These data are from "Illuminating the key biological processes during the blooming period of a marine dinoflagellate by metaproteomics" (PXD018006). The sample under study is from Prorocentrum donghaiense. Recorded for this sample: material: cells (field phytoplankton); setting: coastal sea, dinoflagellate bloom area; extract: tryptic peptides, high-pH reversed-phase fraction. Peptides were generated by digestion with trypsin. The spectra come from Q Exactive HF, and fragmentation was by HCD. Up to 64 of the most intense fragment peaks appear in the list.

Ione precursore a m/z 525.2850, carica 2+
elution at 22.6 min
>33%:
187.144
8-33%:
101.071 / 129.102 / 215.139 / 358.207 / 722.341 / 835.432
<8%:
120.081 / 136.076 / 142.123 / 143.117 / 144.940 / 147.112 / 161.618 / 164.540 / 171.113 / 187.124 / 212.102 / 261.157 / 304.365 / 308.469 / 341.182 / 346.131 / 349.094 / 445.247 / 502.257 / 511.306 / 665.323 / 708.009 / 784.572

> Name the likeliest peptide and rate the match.
  TIIGYGSPNK [0.99]

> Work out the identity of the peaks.
y1-H2O	129.10
imm Y	136.08
internal-IG-CO	143.12
y1	147.11
internal-IG	171.11
a2	187.14
internal-PN	212.10
b2	215.14
y2	261.16
y3-NH3	341.18
y3	358.21
y4	445.25
y5	502.26
y6	665.32
y7	722.34
y8	835.43

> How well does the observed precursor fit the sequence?
Referenced to the computed m/z of 525.2849, the error is +0.1 ppm.